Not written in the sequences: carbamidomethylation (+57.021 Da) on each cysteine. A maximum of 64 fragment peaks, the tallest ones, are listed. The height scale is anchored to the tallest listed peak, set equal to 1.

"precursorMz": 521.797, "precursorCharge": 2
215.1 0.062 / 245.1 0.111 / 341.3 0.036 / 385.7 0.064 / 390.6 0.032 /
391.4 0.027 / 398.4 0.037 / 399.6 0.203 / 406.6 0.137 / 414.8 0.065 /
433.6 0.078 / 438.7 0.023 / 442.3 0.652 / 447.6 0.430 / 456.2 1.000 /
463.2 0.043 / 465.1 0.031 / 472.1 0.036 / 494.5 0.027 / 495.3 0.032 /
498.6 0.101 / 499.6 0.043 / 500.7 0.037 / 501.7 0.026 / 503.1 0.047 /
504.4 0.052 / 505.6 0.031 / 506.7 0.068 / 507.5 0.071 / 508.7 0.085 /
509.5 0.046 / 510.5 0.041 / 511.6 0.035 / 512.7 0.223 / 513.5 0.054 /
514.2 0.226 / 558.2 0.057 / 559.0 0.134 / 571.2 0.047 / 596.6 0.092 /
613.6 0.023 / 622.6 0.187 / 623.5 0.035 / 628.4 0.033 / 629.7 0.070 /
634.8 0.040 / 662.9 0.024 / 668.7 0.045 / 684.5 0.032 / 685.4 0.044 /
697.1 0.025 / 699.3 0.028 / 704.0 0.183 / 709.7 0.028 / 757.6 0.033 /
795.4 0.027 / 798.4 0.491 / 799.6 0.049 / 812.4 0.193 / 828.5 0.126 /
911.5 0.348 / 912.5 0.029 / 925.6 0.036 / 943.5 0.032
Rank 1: VDAERNLLL
Assignment confidence: 99%
Modified residues: none
Molecular formula: C45H79N13O15
Calculated mass: 1041.5819 Da
Matched intensity: 43%
Bonds covered: 7 of 8
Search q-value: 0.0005
Protein match: Large ribosomal subunit protein uL3 (rplC, P42920)
Protein positions: 179-187
Taxon: Bacillus subtilis
Neutral mass: 1041.579 Da
Order taken from the database: A3-E4
Peak annotations:
215.1 0.062 b2 / 245.1 0.111 y2 / 341.3 0.036 unassigned / 385.7 0.064 unassigned / 390.6 0.032 unassigned /
391.4 0.027 unassigned / 398.4 0.037 unassigned / 399.6 0.203 b7(2+) / 406.6 0.137 unassigned / 414.8 0.065 y7(2+) /
433.6 0.078 unassigned / 438.7 0.023 unassigned / 442.3 0.652 unassigned / 447.6 0.430 unassigned / 456.2 1.000 b8(2+) /
463.2 0.043 unassigned / 465.1 0.031 unassigned / 472.1 0.036 unassigned / 494.5 0.027 unassigned / 495.3 0.032 unassigned /
498.6 0.101 unassigned / 499.6 0.043 unassigned / 500.7 0.037 unassigned / 501.7 0.026 unassigned / 503.1 0.047 unassigned /
504.4 0.052 unassigned / 505.6 0.031 unassigned / 506.7 0.068 unassigned / 507.5 0.071 unassigned / 508.7 0.085 unassigned /
509.5 0.046 unassigned / 510.5 0.041 unassigned / 511.6 0.035 unassigned / 512.7 0.223 precursor-18(2+) / 513.5 0.054 unassigned /
514.2 0.226 unassigned / 558.2 0.057 unassigned / 559.0 0.134 unassigned / 571.2 0.047 b5 / 596.6 0.092 unassigned /
613.6 0.023 unassigned / 622.6 0.187 unassigned / 623.5 0.035 unassigned / 628.4 0.033 y5 / 629.7 0.070 unassigned /
634.8 0.040 unassigned / 662.9 0.024 unassigned / 668.7 0.045 unassigned / 684.5 0.032 unassigned / 685.4 0.044 b6 /
697.1 0.025 unassigned / 699.3 0.028 unassigned / 704.0 0.183 unassigned / 709.7 0.028 unassigned / 757.6 0.033 unassigned /
795.4 0.027 unassigned / 798.4 0.491 b7 / 799.6 0.049 b7+i / 812.4 0.193 unassigned / 828.5 0.126 y7 /
911.5 0.348 b8 / 912.5 0.029 b8+i / 925.6 0.036 y8-18 / 943.5 0.032 y8

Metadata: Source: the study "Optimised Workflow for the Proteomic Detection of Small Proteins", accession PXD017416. The sample derives from Bacillus subtilis subsp. subtilis str. 168. Recorded for this sample: strain: 168 trp+; material: cells (intracellular proteins); extract: Lys-C digest; method: LTQ Orbitrap Elite, CID. The data were collected using CID fragmentation. Fragment tolerance: 0.5 m/z.